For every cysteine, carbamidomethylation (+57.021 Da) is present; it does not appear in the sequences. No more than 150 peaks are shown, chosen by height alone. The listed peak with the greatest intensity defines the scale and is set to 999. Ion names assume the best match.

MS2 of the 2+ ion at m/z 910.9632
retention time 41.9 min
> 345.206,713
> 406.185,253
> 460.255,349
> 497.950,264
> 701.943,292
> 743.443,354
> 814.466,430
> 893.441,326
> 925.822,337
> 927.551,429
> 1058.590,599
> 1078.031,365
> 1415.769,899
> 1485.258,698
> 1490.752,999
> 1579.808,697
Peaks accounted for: y3 +PTK at 345.206, y7 at 743.443, y8 +A at 814.466, y9 +L at 927.551, y10 +M at 1058.590, y13 +EDL at 1415.769
Putative IDs:
1. NQYEDLMLAGIIDPTK, 90%
PTMs: none | Formula: C80H129N19O27S | Monoisotopic mass: 1819.9026 Da | Precursor error: +5.1 ppm | Cleavages seen: 6 of 15 | Observed mass: 1819.912 Da | Stretches of unproven order: N1-Y3, E4-L6, G10-D13, P14-K16

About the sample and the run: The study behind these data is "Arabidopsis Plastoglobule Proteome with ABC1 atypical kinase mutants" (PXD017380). This one is from Arabidopsis thaliana. Sample details: strain: Col-0; time: 2.5 weeks growth; medium: soil, 16 hour photoperiod. Digested with trypsin. MS/MS acquired on Q Exactive.